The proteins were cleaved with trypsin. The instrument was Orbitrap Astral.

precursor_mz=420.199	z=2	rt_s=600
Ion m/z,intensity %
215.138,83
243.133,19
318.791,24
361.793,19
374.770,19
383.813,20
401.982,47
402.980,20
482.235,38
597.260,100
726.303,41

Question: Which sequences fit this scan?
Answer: LEDGSYR
Chance of being right: 99%

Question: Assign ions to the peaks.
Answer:
597.260,y5
215.138,a2
726.303,y6
482.235,y4
243.133,b2

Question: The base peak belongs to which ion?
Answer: m/z 597.260 is identified as y5, representing the last 5 residues (DGSYR), charge 1+.

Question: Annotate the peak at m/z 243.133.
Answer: That peak, m/z 243.133, is b2: the first 2 residues (LE), charge 1+.

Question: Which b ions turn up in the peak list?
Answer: b2.

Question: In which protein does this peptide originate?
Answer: Putative acyl-CoA dehydrogenase AidB (aidB, P33224), residues 203 to 209.